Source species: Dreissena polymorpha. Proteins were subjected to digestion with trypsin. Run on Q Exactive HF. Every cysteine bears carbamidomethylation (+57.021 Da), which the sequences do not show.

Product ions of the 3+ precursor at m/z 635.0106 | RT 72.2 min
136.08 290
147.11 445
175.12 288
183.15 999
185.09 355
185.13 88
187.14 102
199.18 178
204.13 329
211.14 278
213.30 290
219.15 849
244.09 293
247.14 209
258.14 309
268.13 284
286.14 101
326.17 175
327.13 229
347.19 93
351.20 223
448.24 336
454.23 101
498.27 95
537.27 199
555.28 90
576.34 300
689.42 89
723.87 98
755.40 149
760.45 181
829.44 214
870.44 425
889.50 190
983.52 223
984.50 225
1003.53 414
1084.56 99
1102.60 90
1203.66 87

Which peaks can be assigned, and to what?
y1+ +K (147.11); y3+ +AE (347.19); y4+ +T (448.24); y5+ +K (576.34); y6+ +I (689.42); y7+ +A (760.45); y8+ +E (889.50); y9+ +N (1003.53); y10+ +V (1102.60); y11+ +T (1203.66); y13++ +DQ (723.87); b2+ +VF (247.14); y2-H2O+ (258.14); b16-NH3++ (870.44); a2+ (219.15); int. PI-CO (183.15); int. AI (185.13); int. PI (211.14); int. DQ (244.09); int. PID (326.17); int. PIDQ (454.23); int. PIDQT (555.28)

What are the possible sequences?
1. VFPIDQTVNEAIKTAEK [very strong]

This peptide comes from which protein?
Enoyl-CoA hydratase, mitochondrial (DPMN_190724, A0A9D4B6D9), residues 184 to 200.

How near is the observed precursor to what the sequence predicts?
Since the calculated m/z is 635.0106, the error works out to +0.1 ppm.

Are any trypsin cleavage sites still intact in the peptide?
The missed-cleavage count is 1, with no cut after K13.

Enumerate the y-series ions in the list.
y1, y3, y4, y5, y6, y7, y8, y9, y10, y11 and y13.